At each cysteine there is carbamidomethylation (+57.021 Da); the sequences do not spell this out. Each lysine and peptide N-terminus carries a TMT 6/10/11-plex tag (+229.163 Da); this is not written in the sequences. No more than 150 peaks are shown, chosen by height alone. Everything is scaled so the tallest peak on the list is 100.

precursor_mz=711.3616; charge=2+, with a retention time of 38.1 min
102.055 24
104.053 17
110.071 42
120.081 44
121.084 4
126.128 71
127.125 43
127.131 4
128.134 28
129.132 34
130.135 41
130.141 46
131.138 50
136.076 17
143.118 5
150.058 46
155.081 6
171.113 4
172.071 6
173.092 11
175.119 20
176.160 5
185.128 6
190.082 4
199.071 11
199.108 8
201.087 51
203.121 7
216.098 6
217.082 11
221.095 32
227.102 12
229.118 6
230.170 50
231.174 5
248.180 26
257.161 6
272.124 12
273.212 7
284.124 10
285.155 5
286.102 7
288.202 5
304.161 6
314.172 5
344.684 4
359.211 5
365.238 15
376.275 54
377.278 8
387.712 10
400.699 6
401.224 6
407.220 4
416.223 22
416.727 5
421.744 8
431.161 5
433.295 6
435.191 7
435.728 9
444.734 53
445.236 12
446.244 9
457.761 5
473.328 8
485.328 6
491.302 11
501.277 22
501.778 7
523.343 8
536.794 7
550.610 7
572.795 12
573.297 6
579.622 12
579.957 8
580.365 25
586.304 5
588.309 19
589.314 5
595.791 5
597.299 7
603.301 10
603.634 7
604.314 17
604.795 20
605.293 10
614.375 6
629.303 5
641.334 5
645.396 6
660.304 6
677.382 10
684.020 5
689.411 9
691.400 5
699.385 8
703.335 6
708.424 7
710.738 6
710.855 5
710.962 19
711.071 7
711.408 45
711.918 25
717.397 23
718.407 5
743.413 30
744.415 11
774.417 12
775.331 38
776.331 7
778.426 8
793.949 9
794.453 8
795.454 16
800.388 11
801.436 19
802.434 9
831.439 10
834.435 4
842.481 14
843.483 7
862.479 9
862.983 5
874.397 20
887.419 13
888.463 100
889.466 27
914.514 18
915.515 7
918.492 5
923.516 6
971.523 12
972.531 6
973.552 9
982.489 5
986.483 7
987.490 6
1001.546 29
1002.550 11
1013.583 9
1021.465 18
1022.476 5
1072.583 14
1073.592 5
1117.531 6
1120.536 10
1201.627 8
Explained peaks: 150.058: y1, 221.095: y2, 604.314: b4, 717.397: b5, 774.417: b6, 831.439: b7, 888.463: b8, 1001.546: b9, 1072.583: b10, 1201.627: b11, 586.304: b4-18, 699.385: b5-18, 973.552: a9, 172.071: int GGG, 272.124: int AEA, 285.155: int IGGG, 314.172: int LAE, 102.055: immonium E, 104.053: immonium M, 230.170: intact tag, 126.128: reporter, 127.125: reporter, 127.131: reporter, 128.134: reporter, 129.132: reporter, 130.135: reporter, 130.141: reporter, 131.138: reporter, 231.174: intact tag 13C, 718.407: b5 13C, 889.466: b8 13C, 1002.550: b9 13C, 1073.592: b10 13C
Peptide matches:
* SEGTIGGGLAEAM (0.99)
Mods: only the fixed ones; Formula: C56[13C]4H101N14[15N]O22S; Precursor error: +1.1 ppm; Matched intensity: 37%; Backbone bonds with an ion: 9 of 12; Protein's organism: Oceanidesulfovibrio marinus; Termini: one end was not made by the enzyme

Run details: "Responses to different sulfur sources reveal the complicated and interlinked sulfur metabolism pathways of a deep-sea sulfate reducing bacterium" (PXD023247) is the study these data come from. The sample was obtained from Oceanidesulfovibrio marinus. Experimental condition: run type: fraction series; strain: CS1; material: cells. The digest was prepared with trypsin. Instrument: Q Exactive Plus (fragmentation by HCD).